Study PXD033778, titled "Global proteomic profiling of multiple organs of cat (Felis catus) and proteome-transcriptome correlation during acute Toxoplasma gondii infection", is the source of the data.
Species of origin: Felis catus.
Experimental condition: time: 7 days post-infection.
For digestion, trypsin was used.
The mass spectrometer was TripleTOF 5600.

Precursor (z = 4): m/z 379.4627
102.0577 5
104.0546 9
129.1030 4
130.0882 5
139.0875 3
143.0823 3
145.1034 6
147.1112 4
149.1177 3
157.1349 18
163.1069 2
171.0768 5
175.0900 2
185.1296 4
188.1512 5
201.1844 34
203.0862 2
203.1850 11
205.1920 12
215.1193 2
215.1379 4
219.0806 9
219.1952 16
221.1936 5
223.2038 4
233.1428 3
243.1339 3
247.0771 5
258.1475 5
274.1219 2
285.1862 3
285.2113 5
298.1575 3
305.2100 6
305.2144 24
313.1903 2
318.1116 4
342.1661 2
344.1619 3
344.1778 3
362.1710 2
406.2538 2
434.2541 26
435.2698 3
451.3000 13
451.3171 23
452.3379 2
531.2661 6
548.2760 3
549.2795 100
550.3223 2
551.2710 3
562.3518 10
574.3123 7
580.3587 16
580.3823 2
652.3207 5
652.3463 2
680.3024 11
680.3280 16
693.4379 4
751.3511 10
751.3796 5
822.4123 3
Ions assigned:
  451.3171 y1 +K(itraq8)
  580.3587 y2 +E
  693.4379 y3 +L
  434.2541 b1 +(itraq8)-E
  549.2795 b2 +D
  680.3280 b3 +M
  751.3511 b4 +A
  822.4123 b5 +A
  562.3518 y2-18
  531.2661 b2-18
  406.2538 a1
  652.3207 a3
  143.0823 AA internal
  157.1349 AL-28 internal
  175.0900 MA-28 internal
  185.1296 AL internal
  203.0862 MA internal
  215.1379 LE-28 internal
  243.1339 LE internal
  274.1219 MAA internal
  318.1116 DMA internal
  104.0546 immonium M
  305.2100 cleaved tag
Proposed sequence: (itraq8)-EDMAALEK(itraq8)
How sure: near certain
Close rivals: none
Monoisotopic mass: 1513.8272 Da; Mass error: -3.6 ppm; Explained intensity: 53%; Stretches of unproven order: none